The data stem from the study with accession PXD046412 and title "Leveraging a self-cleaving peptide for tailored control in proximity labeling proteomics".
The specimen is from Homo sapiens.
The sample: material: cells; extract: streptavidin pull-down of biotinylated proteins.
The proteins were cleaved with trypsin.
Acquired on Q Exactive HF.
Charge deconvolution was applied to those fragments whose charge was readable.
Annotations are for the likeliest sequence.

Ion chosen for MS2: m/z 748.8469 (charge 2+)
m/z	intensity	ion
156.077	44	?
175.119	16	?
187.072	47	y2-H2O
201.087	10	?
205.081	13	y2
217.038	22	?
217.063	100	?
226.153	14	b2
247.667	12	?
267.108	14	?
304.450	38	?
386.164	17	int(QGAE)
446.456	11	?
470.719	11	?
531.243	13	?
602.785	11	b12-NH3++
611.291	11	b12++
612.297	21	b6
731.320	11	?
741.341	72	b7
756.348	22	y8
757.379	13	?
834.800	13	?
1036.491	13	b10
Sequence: KPEAGEEPPTQGAEG (prob. 90%)
Modifications: none; Precursor error: +0.1 ppm; Share of listed intensity explained: 42%; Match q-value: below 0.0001; Source protein: PHD and RING finger domain-containing protein 1 (PHRF1, Q9P1Y6); Residues: 1635-1649; Species: Homo sapiens; Neutral mass: 1495.679 Da; Order not fixed by the main ion series: K1-P2, E3-E6, P8-T10, Q11-G12, E14-G15